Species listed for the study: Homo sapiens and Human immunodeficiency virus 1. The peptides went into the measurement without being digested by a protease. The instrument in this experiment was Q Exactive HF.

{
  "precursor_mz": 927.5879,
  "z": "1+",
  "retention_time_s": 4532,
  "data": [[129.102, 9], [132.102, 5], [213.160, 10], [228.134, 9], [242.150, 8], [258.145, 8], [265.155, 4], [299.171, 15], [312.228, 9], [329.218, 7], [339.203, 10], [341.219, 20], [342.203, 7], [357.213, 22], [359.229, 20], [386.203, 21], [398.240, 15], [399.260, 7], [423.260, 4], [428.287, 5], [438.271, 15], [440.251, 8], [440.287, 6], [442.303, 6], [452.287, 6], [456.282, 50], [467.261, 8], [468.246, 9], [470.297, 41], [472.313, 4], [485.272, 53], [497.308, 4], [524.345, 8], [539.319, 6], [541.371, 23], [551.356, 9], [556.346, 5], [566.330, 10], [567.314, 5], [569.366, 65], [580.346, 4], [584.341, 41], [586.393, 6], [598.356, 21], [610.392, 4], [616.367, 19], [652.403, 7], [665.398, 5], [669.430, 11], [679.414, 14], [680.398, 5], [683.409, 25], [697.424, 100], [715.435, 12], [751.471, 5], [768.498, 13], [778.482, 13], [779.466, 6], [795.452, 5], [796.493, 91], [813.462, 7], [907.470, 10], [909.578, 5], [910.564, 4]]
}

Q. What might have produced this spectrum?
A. VIVSGIQVL (99%)

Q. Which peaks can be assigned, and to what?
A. b7 at 697.424, b8 at 796.493, b6 at 569.366, b5 at 456.282, a6 at 541.371, int IVSG at 357.213, y6-H2O at 598.356, int SGIQ at 386.203, y3 at 359.229, y3-H2O at 341.219, y6 at 616.367, b5-H2O at 438.271, int GIQ at 299.171, int GIQV at 398.240, b7-H2O at 679.414, a8 at 768.498, b8-H2O at 778.482, y7 at 715.435, a7 at 669.430, b2 at 213.160, b3 at 312.228, b6-H2O at 551.356, int QV at 228.134, int SGI at 258.145, int IQ at 242.150, b4 at 399.260, b8-NH3 at 779.466, y1 at 132.102, precursor-H2O at 909.578, b7-NH3 at 680.398, a5 at 428.287, precursor-NH3 at 910.564, y4 at 472.313

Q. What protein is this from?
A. Serine/threonine-protein phosphatase 6 regulatory subunit 1 (PPP6R1, Q9UPN7, Homo sapiens), residues 264 to 272.